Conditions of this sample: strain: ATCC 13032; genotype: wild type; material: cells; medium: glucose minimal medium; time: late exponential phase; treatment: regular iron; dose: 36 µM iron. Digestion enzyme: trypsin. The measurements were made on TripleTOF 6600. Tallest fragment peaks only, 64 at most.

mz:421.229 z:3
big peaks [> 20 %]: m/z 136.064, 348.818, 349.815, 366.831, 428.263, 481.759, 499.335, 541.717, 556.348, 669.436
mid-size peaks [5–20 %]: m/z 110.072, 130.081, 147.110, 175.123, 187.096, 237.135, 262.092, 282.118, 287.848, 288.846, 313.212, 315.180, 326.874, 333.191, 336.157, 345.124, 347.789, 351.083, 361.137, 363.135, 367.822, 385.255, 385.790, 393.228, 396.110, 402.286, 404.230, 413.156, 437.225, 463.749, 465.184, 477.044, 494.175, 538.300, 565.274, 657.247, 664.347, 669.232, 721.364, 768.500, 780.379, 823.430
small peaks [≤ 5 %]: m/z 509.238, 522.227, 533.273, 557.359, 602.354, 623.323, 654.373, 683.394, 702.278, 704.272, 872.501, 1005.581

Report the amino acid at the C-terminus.
Lysine (K).

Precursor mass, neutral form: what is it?
It is 1260.665 Da, since (m/z − 1.00728) × 3 gives that value.

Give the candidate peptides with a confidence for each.
NM[Oxidation]TMVLGPVRK
Confidence: 0.90
Alternatives: NMTM[Oxidation]VLGPVRK 0.05

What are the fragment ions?
b_3-H2O (345.12), b_3 (363.14), y_3-NH3 (385.26), y_3 (402.29), b_4 (494.18), y_4 (499.34), y_5 (556.35), y_6 (669.44), y_7 (768.50)

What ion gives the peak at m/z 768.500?
m/z 768.500 is y_7: the last 7 residues (VLGPVRK), charge 1+.